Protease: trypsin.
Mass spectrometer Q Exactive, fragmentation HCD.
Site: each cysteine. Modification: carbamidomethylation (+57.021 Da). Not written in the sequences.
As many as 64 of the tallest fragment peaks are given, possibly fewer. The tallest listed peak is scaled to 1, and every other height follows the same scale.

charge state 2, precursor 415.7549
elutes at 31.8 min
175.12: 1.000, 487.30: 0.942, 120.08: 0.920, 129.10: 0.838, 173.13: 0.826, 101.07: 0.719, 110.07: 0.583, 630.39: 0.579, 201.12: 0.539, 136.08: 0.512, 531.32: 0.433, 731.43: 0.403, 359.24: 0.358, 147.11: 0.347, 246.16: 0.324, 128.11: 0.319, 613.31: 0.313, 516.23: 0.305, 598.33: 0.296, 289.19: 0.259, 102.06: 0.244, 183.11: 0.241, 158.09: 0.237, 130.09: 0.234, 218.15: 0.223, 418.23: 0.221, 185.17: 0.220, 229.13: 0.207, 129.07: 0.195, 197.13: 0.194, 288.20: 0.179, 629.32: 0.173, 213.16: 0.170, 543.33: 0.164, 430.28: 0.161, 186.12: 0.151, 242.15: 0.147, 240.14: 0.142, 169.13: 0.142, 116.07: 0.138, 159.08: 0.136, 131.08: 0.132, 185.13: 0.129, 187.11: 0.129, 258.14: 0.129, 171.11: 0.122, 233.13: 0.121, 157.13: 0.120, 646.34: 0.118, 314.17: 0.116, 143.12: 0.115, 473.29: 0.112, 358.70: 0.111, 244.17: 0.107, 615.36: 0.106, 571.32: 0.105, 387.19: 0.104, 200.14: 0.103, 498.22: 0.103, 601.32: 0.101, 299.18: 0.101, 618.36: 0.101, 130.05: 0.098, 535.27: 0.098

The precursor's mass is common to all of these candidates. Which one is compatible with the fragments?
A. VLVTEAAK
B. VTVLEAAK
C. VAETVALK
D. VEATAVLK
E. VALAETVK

The peptide is VTVLEAAK (B). The matched b and y ions number 6 for A, 8 for B, 3 for C, 2 for D and 3 for E.

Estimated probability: 0.99
Fragment matches: 147.11 is y1; 218.15 is y2; 289.19 is y3; 418.23 is y4; 531.32 is y5; 630.39 is y6; 731.43 is y7; 201.12 is b2; 129.10 is y1-H2O; 130.09 is y1-NH3; 200.14 is y2-H2O; 183.11 is b2-H2O; 173.13 is a2; 314.17 is internal LEA; 102.06 is Imm-E